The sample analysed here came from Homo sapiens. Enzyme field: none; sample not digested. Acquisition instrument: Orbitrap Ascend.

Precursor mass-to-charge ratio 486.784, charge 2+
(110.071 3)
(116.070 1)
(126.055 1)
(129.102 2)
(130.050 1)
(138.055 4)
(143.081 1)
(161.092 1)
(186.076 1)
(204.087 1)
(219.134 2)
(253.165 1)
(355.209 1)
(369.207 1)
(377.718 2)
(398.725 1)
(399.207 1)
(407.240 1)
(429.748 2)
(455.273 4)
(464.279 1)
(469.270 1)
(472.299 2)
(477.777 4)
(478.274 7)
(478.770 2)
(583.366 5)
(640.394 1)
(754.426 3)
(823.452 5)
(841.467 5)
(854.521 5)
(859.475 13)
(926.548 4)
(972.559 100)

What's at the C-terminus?
L/I, that is, leucine or isoleucine.

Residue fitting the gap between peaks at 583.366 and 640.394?
Here the gap is 57.028, a match for glycine (G) with its residue mass of 57.021.

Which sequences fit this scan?
IRNAKGNSI
ID confidence: confident

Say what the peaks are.
y2+ at 219.13; y8+ at 859.48; b4+ at 455.27; b5+ at 583.37; b6+ at 640.39; b7+ at 754.43; b7++ at 377.72; b8+ at 841.47; b2-NH3+ at 253.17; b7-NH3++ at 369.21; b8-H2O+ at 823.45; prec-H2O++ at 477.78; prec-NH3++ at 478.27; prec+ at 972.56

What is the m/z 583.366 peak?
m/z 583.366 is b5+: the first 5 residues (IRNAK), charge 1+.

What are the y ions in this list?
y2 and y8.

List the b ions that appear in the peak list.
b4, b5, b6, b7 and b8.

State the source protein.
Arf-GAP with GTPase, ANK repeat and PH domain-containing protein 2 (AGAP2, Q99490), residues 937 to 945.